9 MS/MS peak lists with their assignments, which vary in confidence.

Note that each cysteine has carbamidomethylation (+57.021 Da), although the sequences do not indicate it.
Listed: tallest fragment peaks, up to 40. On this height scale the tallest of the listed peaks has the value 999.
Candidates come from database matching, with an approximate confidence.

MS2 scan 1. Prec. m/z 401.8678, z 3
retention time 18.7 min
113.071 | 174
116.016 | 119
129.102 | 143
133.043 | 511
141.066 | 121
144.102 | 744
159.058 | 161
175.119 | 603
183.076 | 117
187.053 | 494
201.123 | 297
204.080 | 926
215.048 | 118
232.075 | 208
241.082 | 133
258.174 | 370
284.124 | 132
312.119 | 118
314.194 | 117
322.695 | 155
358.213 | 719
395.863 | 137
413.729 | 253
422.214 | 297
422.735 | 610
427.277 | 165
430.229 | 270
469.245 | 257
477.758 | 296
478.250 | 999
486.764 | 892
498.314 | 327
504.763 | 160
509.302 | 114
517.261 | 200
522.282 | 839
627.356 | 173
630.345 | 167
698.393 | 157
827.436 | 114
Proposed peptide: CAQEAEALRR
Conf.: 99%
Next best: nothing close
Theoretical neutral mass: 1202.5826 Da
Protein: Synemin (SYNM, O15061)
Protein positions: 230-239
Neutral mass: 1202.582 Da
What each peak is: y8-17(2+) at 478.250, a2 at 204.080, y8(2+) at 486.764, y9(2+) at 522.282, y6(2+) at 358.213, y7(2+) at 422.735, y1 at 175.119, a1 at 133.043, y4(2+) at 258.174, y4-17 at 498.314, y8-18(2+) at 477.758, y7-18(2+) at 413.729, b2 at 232.075, y5-17 at 627.356, y3-17 at 427.277, y6-17 at 698.393, y5(2+) at 322.695, prec-18(3+) at 395.863, y2-17 at 314.194, y7-17 at 827.436

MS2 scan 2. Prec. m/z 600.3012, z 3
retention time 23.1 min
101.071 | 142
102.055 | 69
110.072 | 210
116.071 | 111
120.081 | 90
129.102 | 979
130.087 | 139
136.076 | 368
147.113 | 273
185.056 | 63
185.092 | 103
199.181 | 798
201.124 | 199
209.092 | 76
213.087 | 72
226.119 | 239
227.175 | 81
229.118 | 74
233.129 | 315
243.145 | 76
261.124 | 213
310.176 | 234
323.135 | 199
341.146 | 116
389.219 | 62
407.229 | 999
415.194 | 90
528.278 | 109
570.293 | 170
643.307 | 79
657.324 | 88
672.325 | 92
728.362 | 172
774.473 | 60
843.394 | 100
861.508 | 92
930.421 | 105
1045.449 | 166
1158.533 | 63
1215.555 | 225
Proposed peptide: IIDNKGIDSDASYPYK
Conf.: 99%
Next best: nothing close
Theoretical neutral mass: 1797.8785 Da
Protein: Cathepsin S (CTSS, P25774)
Protein positions: 192-207
Neutral mass: 1797.882 Da
What each peak is: y3 at 407.229, y1-18 at 129.102, a2 at 199.181, imm(Y) at 136.076, int(YP-28) at 233.129, y1 at 147.113, y2 at 310.176, y11 at 1215.555, int(YP) at 261.124, int(ID-28) at 201.124, y6 at 728.362, y4 at 570.293, y9 at 1045.449, y1-17 at 130.087, y8 at 930.421, y7 at 843.394, y12(2+) at 672.325, int(DNKG) at 415.194, y5 at 657.324, b2 at 227.175, int(NK) at 243.145, int(ID) at 229.118, y10 at 1158.533, y3-18 at 389.219

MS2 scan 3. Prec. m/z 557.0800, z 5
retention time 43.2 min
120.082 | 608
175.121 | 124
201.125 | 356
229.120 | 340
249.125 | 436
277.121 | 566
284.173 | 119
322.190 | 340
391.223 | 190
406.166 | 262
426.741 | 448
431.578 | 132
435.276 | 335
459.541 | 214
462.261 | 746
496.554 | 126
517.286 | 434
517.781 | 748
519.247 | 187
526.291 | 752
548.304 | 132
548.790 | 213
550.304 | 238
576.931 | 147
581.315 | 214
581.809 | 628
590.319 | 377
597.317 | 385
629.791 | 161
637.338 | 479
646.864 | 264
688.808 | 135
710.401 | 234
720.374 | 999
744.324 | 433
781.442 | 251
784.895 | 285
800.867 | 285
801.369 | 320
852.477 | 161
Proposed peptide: [Carbamyl]-RDPFSQALSRCQLQQAAALNAQHK
Conf.: 90%
Next best: nothing close
Theoretical neutral mass: 2780.3889 Da
Protein: Splicing factor ESS-2 homolog (ESS2, Q96DF8)
Protein positions: 253-276
Neutral mass: 2780.364 Da
What each peak is: y10(2+) at 526.291, y10-17(2+) at 517.781, y9(2+) at 462.261, y11-17(2+) at 581.809, imm(F) at 120.082, y8(2+) at 426.741, y5 at 597.317, y11(2+) at 590.319, int(LS) at 201.125, y12(2+) at 646.864, y7 at 781.442, y6 at 710.401, y7(2+) at 391.223, y8 at 852.477, y12(3+) at 431.578, y2 at 284.173

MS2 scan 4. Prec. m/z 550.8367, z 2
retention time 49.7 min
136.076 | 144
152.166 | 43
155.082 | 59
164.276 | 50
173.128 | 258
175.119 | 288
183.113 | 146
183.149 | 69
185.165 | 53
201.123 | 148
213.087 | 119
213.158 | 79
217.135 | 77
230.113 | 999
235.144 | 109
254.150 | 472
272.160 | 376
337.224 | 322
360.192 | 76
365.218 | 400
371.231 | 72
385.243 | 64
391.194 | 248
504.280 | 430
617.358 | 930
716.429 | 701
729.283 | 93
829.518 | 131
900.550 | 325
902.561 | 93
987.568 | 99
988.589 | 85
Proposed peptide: LSALVLITDR
Conf.: 99%
Next best: nothing close
Theoretical neutral mass: 1099.6601 Da
Protein: Nuclear receptor subfamily 4immunitygroup A member 1 (NR4A1, P22736)
Protein positions: 506-515
Neutral mass: 1099.659 Da
What each peak is: y5 at 617.358, y6 at 716.429, b3-18 at 254.150, y4 at 504.280, b3 at 272.160, y8 at 900.550, y1 at 175.119, a2 at 173.128, y3 at 391.194, b2 at 201.123, b2-18 at 183.113, y7 at 829.518, int(LV) at 213.158, int(SALV) at 371.231, b4 at 385.243, int(LV-28) at 185.165

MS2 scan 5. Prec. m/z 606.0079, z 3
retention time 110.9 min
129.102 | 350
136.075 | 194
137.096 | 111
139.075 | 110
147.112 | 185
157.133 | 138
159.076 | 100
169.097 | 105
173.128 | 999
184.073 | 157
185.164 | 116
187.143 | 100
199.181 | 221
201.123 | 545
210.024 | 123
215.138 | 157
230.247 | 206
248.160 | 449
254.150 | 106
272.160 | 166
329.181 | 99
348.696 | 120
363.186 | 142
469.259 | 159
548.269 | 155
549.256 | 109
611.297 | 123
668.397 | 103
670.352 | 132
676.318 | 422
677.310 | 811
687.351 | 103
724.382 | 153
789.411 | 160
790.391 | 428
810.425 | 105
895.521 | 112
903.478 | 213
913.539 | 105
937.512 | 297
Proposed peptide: SIASLLTQVLLGAGEN[Deamidated]TK
Conf.: 99%
Next best: nothing close
Theoretical neutral mass: 1814.9989 Da
Protein: Plasma protease C1 inhibitor (SERPING1, P05155)
Protein positions: 173-190
Neutral mass: 1815.002 Da
What each peak is: a2 at 173.128, y7 at 677.310, b2 at 201.123, y2 at 248.160, y8 at 790.391, y1-18 at 129.102, y9 at 903.478, y1 at 147.112, b3 at 272.160, int(LT) at 215.138, y3 at 363.186, b9-18 at 895.521, y5 at 549.256, b3-18 at 254.150, b9 at 913.539, b7-18 at 668.397, int(LT-28) at 187.143, int(AS) at 159.076, int(TQV) at 329.181

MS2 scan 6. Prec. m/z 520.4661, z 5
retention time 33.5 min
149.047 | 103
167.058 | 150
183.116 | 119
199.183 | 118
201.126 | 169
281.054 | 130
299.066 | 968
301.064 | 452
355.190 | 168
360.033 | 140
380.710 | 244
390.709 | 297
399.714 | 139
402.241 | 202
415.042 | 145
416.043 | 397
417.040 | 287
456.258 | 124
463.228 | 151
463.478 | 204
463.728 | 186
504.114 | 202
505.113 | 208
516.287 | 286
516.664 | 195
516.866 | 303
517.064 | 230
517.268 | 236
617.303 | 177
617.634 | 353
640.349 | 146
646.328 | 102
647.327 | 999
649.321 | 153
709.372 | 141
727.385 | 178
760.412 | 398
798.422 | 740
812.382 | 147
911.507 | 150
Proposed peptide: M[Oxidation]NDPSNPIRRPISADSAIMNPASK
Conf.: 60%
Next best: another sequence or form, probability 40%
Neutral mass: 2597.294 Da
What each peak is: y6 at 647.327, y7 at 760.412, prec-18(5+) at 516.866, y5 at 516.287, y7(2+) at 380.710, prec-17(5+) 13C at 517.268, prec-17(5+) at 517.064, y4 at 402.241

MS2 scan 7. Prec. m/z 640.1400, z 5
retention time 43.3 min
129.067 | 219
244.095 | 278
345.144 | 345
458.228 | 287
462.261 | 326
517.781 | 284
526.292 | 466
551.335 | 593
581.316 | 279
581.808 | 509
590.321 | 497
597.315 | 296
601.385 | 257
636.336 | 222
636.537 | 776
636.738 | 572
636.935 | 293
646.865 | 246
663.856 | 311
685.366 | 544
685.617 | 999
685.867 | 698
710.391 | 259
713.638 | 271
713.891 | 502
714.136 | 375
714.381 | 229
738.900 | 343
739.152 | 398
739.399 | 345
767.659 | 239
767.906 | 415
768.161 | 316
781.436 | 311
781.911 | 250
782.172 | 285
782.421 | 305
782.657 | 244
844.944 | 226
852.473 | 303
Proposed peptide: [Acetyl]-RFLRDPFSQALSRCQLQQAAALNAQHK
Conf.: 90%
Next best: nothing close
Theoretical neutral mass: 3195.6472 Da
Protein: Splicing factor ESS-2 homolog (ESS2, Q96DF8)
Protein positions: 250-276
Neutral mass: 3195.664 Da
What each peak is: prec-18(5+) at 636.537, prec-17(5+) at 636.738, y11-17(2+) at 581.808, y11(2+) at 590.321, y10(2+) at 526.292, y9(2+) at 462.261, y7 at 781.436, b19(3+) at 782.421, y8 at 852.473, y5 at 597.315, prec-17(5+) 13C at 636.935, y10-17(2+) at 517.781, y6 at 710.391, y12(2+) at 646.865

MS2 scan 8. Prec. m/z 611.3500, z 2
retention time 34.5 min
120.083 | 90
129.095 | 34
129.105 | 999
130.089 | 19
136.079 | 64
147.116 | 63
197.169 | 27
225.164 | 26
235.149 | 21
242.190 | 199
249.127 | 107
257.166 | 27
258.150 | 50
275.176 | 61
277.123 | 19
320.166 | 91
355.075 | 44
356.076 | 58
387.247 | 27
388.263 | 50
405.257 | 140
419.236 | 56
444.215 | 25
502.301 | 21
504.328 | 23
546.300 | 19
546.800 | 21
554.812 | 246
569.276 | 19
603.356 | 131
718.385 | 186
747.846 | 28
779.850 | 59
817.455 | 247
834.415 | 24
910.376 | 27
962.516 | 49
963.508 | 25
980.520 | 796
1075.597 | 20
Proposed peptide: LKYVDTNLQK
Conf.: 99%
Next best: nothing close
Theoretical neutral mass: 1220.6765 Da
Protein: Mortality factor 4-like protein 1 (MORF4L1, Q9UBU8)
Protein positions: 102-111
Neutral mass: 1220.685 Da
What each peak is: y1-18 at 129.105, y8 at 980.520, y7 at 817.455, y9(2+) at 554.812, b2 at 242.190, y6 at 718.385, b3 at 405.257, y5 at 603.356, imm(Y) at 136.079, y1 at 147.116, y2 at 275.176, y2-17 at 258.150, y3 at 388.263, y8-18 at 962.516, y2-18 at 257.166, b3-18 at 387.247, b2-17 at 225.164, int(DTNL) at 444.215, b4 at 504.328, y4 at 502.301, y9-17(2+) 13C at 546.800, b9 at 1075.597, y9-17(2+) at 546.300, y1-17 at 130.089

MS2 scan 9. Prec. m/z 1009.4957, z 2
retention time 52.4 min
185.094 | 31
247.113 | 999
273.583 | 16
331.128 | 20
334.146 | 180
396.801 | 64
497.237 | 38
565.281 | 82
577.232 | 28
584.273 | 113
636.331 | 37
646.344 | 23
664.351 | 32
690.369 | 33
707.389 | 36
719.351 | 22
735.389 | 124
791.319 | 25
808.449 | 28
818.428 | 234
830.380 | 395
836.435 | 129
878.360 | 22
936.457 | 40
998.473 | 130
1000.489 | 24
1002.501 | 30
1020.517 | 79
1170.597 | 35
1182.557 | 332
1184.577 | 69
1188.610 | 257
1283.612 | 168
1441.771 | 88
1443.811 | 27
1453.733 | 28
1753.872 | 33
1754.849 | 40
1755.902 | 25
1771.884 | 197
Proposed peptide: VGGFGFVATPSPAPGVNESPM
Conf.: 90%
Next best: nothing close
Theoretical neutral mass: 2016.9615 Da
Protein: Splicing factor ESS-2 homolog (ESS2, Q96DF8)
Protein positions: 295-315
Neutral mass: 2016.977 Da
What each peak is: y2 at 247.113, y8 at 830.380, y12 at 1182.557, b13 at 1188.610, b9-18 at 818.428, b19 at 1771.884, y3 at 334.146, y13 at 1283.612, y10 at 998.473, b9 at 836.435, b8 at 735.389, int(PGVNES) at 584.273, b16 at 1441.771, b6 at 565.281, b11 at 1020.517, b19-17 at 1754.849, int(PGVNE) at 497.237, b13-18 at 1170.597, b19-18 at 1753.872, b7 at 664.351, int(PS) at 185.094, y5 at 577.232, prec-18(2+) at 1000.489, b7-18 at 646.344, int(NES) at 331.128

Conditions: Sample organism: Homo sapiens. Fragmentation method: HCD.